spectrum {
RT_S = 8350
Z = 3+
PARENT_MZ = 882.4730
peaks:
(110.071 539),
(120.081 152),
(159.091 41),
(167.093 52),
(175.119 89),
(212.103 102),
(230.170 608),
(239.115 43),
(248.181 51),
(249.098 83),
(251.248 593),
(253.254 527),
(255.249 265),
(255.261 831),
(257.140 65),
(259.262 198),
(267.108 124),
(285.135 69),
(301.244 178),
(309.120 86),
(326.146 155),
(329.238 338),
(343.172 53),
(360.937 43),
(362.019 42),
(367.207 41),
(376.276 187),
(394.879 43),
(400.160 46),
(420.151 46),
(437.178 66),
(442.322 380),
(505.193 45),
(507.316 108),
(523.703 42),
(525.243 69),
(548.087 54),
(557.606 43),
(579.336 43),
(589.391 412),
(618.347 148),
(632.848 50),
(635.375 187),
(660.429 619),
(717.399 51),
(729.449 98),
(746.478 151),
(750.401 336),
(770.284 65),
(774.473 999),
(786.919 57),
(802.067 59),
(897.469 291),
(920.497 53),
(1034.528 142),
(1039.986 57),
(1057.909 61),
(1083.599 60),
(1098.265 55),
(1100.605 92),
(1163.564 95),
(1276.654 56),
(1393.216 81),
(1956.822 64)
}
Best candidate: [+229.1629]-VLFANPNNQAAIEHFDQMK[+229.1629]
Match probability: 99%
Close rivals: none close
PTMs: a TMT 6/10/11-plex tag on the N-terminus and a TMT 6/10/11-plex tag on K19; Chemical formula: C113[13C]8H187N29[15N]2O33S; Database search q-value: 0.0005; Observed mass: 2644.397 Da; Residues whose order the peaks leave open: P6-A11
Peak assignments:
ion	m/z
imm H	110.071
imm F	120.081
internal NP	212.103
intact tag	230.170
internal EH-CO	239.115
internal EH-H2O	249.098
internal HF-CO	257.140
internal EH	267.108
internal HF	285.135
a1+	301.244
internal NPN	326.146
b1+	329.238
y1+	376.276
internal HFD	400.160
b2+	442.322
y2+	507.316
internal PNNQA	525.243
b3+	589.391
y3-NH3+	618.347
y3+	635.375
b4+	660.429
a5+	746.478
y4+	750.401
b5+	774.473
y5+	897.469
y6+	1034.528
y7+	1163.564
y8+	1276.654

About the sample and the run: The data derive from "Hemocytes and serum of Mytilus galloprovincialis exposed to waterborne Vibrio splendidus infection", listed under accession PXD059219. Sample: Mytilus galloprovincialis. Proteolytic enzyme: trypsin. Spectra from LTQ Orbitrap Elite.